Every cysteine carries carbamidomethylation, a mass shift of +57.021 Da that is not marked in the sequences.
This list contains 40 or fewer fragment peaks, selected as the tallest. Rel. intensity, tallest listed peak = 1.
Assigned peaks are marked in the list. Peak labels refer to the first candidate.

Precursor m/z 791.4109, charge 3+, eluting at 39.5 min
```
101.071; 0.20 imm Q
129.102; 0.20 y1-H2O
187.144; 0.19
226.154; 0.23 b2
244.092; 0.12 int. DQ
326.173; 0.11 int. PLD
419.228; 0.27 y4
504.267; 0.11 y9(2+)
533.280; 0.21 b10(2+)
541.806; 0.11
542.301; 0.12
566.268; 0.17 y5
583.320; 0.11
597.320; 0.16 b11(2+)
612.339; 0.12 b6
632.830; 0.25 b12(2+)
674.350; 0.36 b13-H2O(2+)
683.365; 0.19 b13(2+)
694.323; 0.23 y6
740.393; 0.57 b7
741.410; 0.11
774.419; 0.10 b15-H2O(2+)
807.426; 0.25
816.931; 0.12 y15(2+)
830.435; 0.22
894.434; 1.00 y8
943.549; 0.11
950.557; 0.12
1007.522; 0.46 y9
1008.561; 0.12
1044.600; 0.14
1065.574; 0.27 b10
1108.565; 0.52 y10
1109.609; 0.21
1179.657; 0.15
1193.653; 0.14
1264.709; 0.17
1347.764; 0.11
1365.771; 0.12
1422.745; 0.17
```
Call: PKLGTDQPLDQATISLQM(+15.99)GTNK
Probability: 99%
Formula: C100H170N28O36S
Calculated monoisotopic mass: 2371.2053 Da
Share of listed intensity explained: 69%
Backbone bonds with an ion: 11 of 21
Taxon: Homo sapiens
Stretches of unproven order: P1-K2, L3-D6, P8-D10, S15-L16, G19-K22

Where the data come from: Origin (species): Homo sapiens. Dissociation method: HCD.